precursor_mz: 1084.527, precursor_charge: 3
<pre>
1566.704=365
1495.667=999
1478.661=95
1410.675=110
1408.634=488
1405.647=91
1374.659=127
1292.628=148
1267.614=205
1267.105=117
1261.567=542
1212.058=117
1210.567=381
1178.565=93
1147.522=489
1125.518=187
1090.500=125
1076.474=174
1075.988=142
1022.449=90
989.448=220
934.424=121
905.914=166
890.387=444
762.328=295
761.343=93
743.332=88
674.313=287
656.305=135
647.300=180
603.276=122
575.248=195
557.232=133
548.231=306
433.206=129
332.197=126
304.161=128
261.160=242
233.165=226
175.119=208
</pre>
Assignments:
175.119  y1
233.165  a2
261.160  b2
332.197  b3
1125.518  y20 2+
1178.565  y22-CH4SO 2+
1210.567  y22 2+
1267.105  y23 2+
1267.614  y23 2+ isotope
1374.659  y25 2+
1405.647  y12
Hits:
1. LFATANTIGLGDTTGLYHGTQQINQAQM[Oxidation]DR, probable, 90%
Mods: oxidation on M28
Formula: C138H219N41O48S
Calculated mass: 3250.5677 Da
Bond coverage: 8 of 29
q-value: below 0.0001
Order not shown by the fragments: L1-F2, T4-A5, N6-T7, G9-L10, G11-H18, G19-D29
Another precursor seems to contribute: VSDGPFASFNGTVQDVDEER (2+), giving y2 304.161, y3 433.206, y4 548.231, b6 603.276, y5 647.300, b7 674.313, b8 761.343, y6 762.328, y7 890.387, y8 989.448, y9 1090.500, y10 1147.522, y11 1261.567, y12 1408.634, y13 1495.667, y14 1566.704

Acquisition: Protease used: trypsin. How were the spectra acquired? On Orbitrap Exploris 480, using HCD.